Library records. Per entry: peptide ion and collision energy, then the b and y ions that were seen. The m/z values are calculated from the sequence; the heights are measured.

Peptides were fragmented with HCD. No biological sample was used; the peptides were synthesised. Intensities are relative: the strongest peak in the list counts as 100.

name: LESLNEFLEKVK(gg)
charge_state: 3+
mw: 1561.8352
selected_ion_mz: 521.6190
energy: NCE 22
masses: [243.134, 261.156, 309.184, 330.166, 360.224, 365.727, 443.250, 488.319, 557.293, 560.803, 602.316, 617.362, 651.851, 660.862, 686.336, 725.383, 730.446, 833.404, 946.488, 1006.557, 1075.531, 1120.600]
heights: [51, 30, 2, 6, 9, 18, 2, 18, 8, 12, 4, 86, 11, 100, 47, 51, 65, 30, 3, 4, 2, 2]
label: ["b(2)", "y(1)", "y(4)++", "b(3)", "y(2)", "y(5)++", "b(4)", "y(3)", "b(5)", "y(8)++", "b(10)++", "y(4)", "b(11)++", "y(10)++", "b(6)", "y(11)++", "y(5)", "b(7)", "b(8)", "y(7)", "b(9)", "y(8)"]

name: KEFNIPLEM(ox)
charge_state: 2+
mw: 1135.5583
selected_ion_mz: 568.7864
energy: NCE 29
masses: [166.053, 258.145, 295.096, 365.200, 405.213, 408.180, 421.742, 505.233, 618.317, 632.340, 729.393, 842.477, 971.520]
heights: [49, 4, 23, 5, 5, 6, 1, 100, 4, 65, 7, 25, 24]
label: ["y(1)", "b(2)", "y(2)", "b(6)++", "b(3)", "y(3)", "b(7)++", "y(4)", "y(5)", "b(5)", "b(6)", "b(7)", "b(8)"]

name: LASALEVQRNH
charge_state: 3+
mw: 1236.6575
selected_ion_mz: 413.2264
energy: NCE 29
masses: [156.077, 185.128, 270.120, 272.160, 277.643, 327.178, 343.198, 391.699, 426.221, 448.241, 483.759, 527.275, 554.279, 562.794, 653.348, 782.390, 895.474, 966.512]
heights: [48, 60, 8, 22, 2, 11, 6, 23, 18, 66, 30, 100, 75, 65, 69, 81, 26, 6]
label: ["y(1)", "b(2)", "y(2)", "b(3)", "y(4)++", "y(5)++", "b(4)", "y(6)++", "y(3)", "y(7)++", "y(8)++", "y(9)++", "y(4)", "y(10)++", "y(5)", "y(6)", "y(7)", "y(8)"]

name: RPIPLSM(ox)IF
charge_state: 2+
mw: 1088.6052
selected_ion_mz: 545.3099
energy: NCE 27
masses: [166.086, 232.653, 254.161, 279.170, 289.195, 332.711, 367.245, 406.228, 426.206, 462.770, 513.238, 577.382, 664.414, 723.375, 811.449, 836.459, 924.534]
heights: [43, 2, 6, 22, 2, 1, 30, 15, 3, 11, 1, 19, 10, 12, 100, 2, 32]
label: ["y(1)", "b(4)++", "b(2)", "y(2)", "b(5)++", "b(6)++", "b(3)", "b(7)++", "y(3)", "b(8)++", "y(4)", "b(5)", "b(6)", "y(6)", "b(7)", "y(7)", "b(8)"]

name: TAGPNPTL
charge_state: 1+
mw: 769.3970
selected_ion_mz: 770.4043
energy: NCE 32
masses: [173.092, 230.114, 233.150, 327.166, 330.202, 441.209, 444.245, 538.262, 541.298, 598.320, 639.310, 669.357]
heights: [3, 7, 10, 3, 100, 21, 6, 4, 14, 17, 4, 3]
label: ["b(2)", "b(3)", "y(2)", "b(4)", "y(3)", "b(5)", "y(4)", "b(6)", "y(5)", "y(6)", "b(7)", "y(7)"]

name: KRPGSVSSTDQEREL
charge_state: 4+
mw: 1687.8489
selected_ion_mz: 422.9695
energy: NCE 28
masses: [132.102, 285.203, 313.193, 337.677, 356.709, 395.190, 400.225, 417.246, 450.749, 476.911, 508.262, 519.925, 546.288, 572.291, 625.378, 674.347, 712.410, 789.374, 799.442]
heights: [23, 5, 18, 9, 29, 5, 51, 53, 31, 4, 85, 14, 100, 7, 12, 60, 6, 16, 4]
label: ["y(1)", "b(2)", "b(6)++", "y(5)++", "b(7)++", "y(6)++", "b(8)++", "y(3)", "b(9)++", "b(13)+++", "b(10)++", "b(14)+++", "y(4)", "b(11)++", "b(6)", "y(5)", "b(7)", "y(6)", "b(8)"]

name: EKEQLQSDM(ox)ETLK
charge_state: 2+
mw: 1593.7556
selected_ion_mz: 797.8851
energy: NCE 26
masses: [147.113, 258.145, 260.197, 361.245, 387.187, 515.246, 628.330, 637.323, 733.364, 752.349, 756.389, 839.382, 958.448, 967.440, 1080.524, 1208.583, 1337.625]
heights: [29, 14, 14, 14, 43, 14, 29, 43, 29, 29, 29, 100, 29, 100, 71, 43, 57]
label: ["y(1)", "b(2)", "y(2)", "y(3)", "b(3)", "b(4)", "b(5)", "y(5)", "y(12)++", "y(6)", "b(6)", "y(7)", "b(8)", "y(8)", "y(9)", "y(10)", "y(11)"]

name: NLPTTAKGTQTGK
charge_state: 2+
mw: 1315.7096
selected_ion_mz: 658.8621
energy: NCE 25
masses: [204.134, 228.134, 305.182, 325.187, 527.282, 545.299, 591.310, 601.841, 719.405, 790.442, 891.489, 992.537, 1089.590]
heights: [1, 10, 1, 1, 1, 100, 3, 4, 2, 2, 2, 2, 25]
label: ["y(2)", "b(2)", "y(3)", "b(3)", "b(5)", "y(11)++", "y(6)", "y(12)++", "y(7)", "y(8)", "y(9)", "y(10)", "y(11)"]

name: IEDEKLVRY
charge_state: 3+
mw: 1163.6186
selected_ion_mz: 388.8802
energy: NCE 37
masses: [182.081, 243.134, 338.182, 339.719, 358.161, 437.251, 461.753, 550.335, 615.298, 678.430, 807.472, 922.499]
heights: [3, 3, 21, 4, 2, 50, 1, 100, 2, 30, 15, 4]
label: ["y(1)", "b(2)", "y(2)", "y(5)++", "b(3)", "y(3)", "y(7)++", "y(4)", "b(5)", "y(5)", "y(6)", "y(7)"]